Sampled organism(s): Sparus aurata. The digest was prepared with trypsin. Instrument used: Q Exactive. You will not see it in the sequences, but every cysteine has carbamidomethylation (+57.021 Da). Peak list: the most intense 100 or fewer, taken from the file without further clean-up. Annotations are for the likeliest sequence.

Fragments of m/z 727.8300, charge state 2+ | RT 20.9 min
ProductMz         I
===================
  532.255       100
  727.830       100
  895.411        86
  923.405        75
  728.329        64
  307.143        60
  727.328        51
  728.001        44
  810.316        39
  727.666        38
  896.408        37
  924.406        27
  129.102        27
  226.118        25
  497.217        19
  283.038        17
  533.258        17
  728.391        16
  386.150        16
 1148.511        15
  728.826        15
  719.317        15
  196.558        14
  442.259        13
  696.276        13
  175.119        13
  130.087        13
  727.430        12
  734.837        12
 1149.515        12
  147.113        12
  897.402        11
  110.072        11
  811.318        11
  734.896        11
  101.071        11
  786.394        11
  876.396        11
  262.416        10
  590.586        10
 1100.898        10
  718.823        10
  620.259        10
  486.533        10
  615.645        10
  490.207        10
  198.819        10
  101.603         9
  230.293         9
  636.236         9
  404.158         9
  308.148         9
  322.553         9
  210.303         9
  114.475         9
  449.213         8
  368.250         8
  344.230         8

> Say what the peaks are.
147.11 is y1 +K, 307.14 is y2 +C, 532.26 is y4 +PQ, 449.21 is b3 +RYE, 696.28 is b5 +SC, 810.32 is b6 +N, 923.41 is b7 +I, 1148.51 is b9 +PQ, 129.10 is y1-H2O, 130.09 is y1-NH3, 895.41 is a7, 718.82 is parent-H2O^2+, 719.32 is parent-NH3^2+, 727.83 is parent^2+, 226.12 is int PQ, 386.15 is int PQC, 101.07 is imm(Q), 308.15 is y2 13C, 533.26 is y4 13C, 728.33 is parent^2+ 13C, 728.83 is parent^2+ 13C2, 811.32 is b6 13C, 896.41 is a7 13C, 924.41 is b7 13C, 1149.52 is b9 13C

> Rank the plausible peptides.
RYESCNIPQCK
Estimated probability: 0.99